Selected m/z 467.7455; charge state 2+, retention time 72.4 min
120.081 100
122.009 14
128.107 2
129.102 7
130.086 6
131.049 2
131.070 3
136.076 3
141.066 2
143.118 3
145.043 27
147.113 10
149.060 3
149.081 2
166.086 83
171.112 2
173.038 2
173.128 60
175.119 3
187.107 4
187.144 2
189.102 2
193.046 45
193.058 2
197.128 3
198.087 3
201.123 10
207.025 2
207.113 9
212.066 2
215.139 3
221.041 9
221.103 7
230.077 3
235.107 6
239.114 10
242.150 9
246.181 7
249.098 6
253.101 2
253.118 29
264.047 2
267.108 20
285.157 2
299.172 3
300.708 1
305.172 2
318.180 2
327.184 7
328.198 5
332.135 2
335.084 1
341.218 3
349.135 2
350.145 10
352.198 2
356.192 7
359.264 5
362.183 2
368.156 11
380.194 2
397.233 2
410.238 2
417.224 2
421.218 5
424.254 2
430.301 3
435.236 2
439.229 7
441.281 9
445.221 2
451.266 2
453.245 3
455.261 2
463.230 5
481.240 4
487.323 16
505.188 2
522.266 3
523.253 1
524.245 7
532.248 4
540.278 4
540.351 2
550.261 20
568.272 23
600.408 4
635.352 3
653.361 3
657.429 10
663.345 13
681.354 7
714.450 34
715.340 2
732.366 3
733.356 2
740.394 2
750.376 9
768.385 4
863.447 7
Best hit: AC[+45.9877]GGIGALVK
Posterior probability: 99%
Could also be: none
Calculated monoisotopic mass: 933.4776 Da
Backbone bonds with an ion: 9 of 9
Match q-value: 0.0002
Observed mass: 933.476 Da
Peak labels: a2 = 193.046 | y8 = 714.450 | y5 = 487.323 | y1 = 147.113 | y7 = 657.429 | b2 = 221.041 | y2 = 246.181 | y9 = 863.447 | y1-H2O = 129.102 | y1-NH3 = 130.086 | y3 = 359.264 | y6 = 600.408 | y4 = 430.301 | b6 = 505.188 | b4 = 335.084 | y6^2 = 300.708

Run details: The origin of the sample is Marchantia polymorpha. The proteins were cleaved with trypsin. The measurements used Orbitrap Exploris 480 as the mass spectrometer and HCD for fragmentation.